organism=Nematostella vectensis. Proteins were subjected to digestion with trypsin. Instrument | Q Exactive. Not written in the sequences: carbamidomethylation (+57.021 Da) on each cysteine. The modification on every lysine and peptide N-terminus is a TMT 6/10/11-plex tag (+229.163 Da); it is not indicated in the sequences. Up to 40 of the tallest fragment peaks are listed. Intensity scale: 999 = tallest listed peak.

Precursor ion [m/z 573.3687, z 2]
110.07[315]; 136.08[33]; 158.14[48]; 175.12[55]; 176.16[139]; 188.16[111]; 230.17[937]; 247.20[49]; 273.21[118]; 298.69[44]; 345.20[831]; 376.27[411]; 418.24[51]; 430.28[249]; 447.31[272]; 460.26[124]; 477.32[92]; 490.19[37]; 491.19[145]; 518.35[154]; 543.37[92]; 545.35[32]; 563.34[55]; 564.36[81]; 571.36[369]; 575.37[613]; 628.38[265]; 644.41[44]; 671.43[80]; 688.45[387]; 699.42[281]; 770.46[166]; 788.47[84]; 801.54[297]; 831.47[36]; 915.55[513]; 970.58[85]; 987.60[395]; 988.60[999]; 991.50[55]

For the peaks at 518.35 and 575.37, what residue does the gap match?
The step is 57.02; glycine (G) has residue mass 57.02 and matches it.

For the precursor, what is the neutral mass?
Taking the proton mass 1.00728 off the m/z and then multiplying by 2 gives 1144.723 Da.

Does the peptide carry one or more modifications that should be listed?
Modifications to report: none.

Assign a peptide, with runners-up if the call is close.
DLLGAAK
ID confidence: 99%

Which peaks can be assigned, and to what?
mz,ion
230.17,intact tag
345.20,b(1)
376.27,y(1)
430.28,a(2)
447.31,y(2)
518.35,y(3)
543.37,a(3)
564.36,p-H2O^2
571.36,b(3)
575.37,y(4)
628.38,b(4)
671.43,y(5)-NH3
688.45,y(5)
699.42,b(5)
770.46,b(6)
801.54,y(6)

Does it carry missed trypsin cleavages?
There are none.